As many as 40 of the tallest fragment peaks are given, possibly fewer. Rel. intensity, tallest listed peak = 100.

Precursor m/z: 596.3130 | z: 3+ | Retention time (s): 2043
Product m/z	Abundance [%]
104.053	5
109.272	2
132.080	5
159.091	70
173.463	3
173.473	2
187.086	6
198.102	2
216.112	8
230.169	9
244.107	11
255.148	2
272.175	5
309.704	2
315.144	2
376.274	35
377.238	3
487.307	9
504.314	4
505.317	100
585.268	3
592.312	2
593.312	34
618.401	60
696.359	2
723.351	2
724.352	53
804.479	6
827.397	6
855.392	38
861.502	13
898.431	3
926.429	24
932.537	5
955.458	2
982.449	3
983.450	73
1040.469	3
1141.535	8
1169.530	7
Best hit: [TMT6plex]-FTDMMAGWIEK[TMT6plex]
Match probability: 99%
Modifications: a TMT 6/10/11-plex tag on the N-terminus and a TMT 6/10/11-plex tag on K11
Molecular formula: C76[13C]8H129N15[15N]2O21S2
Mass error: -1.6 ppm
Source protein: Ser/thr protein phosphatase family-like protein (CTHT_0008110, G0RZY9)
Protein positions: 597-607
Taxon: Chaetomium thermophilum
Neutral mass: 1785.917 Da
Residues whose order the peaks leave open: T2-D3
Labelled peaks:
104.053	imm(M)
159.091	imm(W)
216.112	int GW-CO
230.169	intact tag
244.107	int GW
309.704	y3²⁺
315.144	int AGW
376.274	y1
377.238	b1
487.307	y2-H2O
505.317	y2
593.312	b3
618.401	y3
696.359	a4
724.352	b4
804.479	y4
827.397	a5
855.392	b5
861.502	y5
898.431	a6
926.429	b6
932.537	y6
955.458	a7
983.450	b7
1141.535	a8
1169.530	b8

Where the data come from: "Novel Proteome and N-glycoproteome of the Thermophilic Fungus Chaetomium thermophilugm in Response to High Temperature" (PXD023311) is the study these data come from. This sample is of Thermochaetoides thermophila origin. Experimental condition: strain: CGMCC 3.17990; material: mycelium; medium: CCM medium; time: 3 days growth; temperature: 30, 50 and 55 °C mixed in one TMT set; fraction: 13. The peptides result from digestion with trypsin. Instrument: Q Exactive Plus, HCD.